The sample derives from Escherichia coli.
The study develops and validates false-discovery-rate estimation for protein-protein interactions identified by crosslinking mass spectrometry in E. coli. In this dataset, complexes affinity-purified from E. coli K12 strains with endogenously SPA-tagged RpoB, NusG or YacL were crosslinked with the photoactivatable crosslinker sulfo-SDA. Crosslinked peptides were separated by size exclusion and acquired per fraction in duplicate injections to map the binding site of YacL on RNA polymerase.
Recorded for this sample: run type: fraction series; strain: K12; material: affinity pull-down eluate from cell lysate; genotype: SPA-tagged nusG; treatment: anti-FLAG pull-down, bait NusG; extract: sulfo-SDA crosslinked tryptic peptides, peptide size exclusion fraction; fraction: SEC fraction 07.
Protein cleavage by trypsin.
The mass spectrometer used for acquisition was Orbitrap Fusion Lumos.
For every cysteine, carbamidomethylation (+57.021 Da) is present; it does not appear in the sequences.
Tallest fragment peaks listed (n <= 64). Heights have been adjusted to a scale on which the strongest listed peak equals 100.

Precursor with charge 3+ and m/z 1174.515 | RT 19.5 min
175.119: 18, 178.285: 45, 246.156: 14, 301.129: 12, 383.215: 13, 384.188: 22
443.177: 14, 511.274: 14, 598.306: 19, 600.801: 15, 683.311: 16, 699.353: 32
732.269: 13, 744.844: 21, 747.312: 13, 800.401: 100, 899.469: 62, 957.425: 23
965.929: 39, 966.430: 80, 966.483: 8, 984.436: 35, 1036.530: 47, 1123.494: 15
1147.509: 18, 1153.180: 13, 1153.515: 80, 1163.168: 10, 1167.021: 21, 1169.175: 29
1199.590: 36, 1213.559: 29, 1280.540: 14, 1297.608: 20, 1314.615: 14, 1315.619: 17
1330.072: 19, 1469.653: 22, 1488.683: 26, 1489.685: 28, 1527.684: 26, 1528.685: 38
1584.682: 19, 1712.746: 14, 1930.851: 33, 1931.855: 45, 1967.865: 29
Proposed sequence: RM(ox)AEENKWTDNAEPTEDSSDYHVTTSQHAR
Est. probability: 0.90
PTMs: oxidation on M2
Cleavages seen: 14 of 29
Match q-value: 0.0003
Protein match: Translation initiation factor IF-2 (infB, P0A706)
Position in protein: 208-237
Neutral mass: 3520.523 Da
Peak labels:
mz,ion
175.119,y1
246.156,y2
301.129,internal-YH
383.215,y3
443.177,internal-PTED
511.274,y4
598.306,y5
683.311,b6-CH4SO
699.353,y6
744.844,y13 2+
747.312,b6
800.401,y7
899.469,y8
957.425,y17-NH3 2+
965.929,y17 2+
966.430,y17 2+ 13C
1036.530,y9
1153.180,prec-CH4SO 3+
1199.590,y10
1213.559,b10-CH4SO
1314.615,y11
1315.619,y11 13C
1488.683,y13
1489.685,y13 13C
1527.684,b13-CH4SO
1528.685,b13-CH4SO 13C
1930.851,y17
1931.855,y17 13C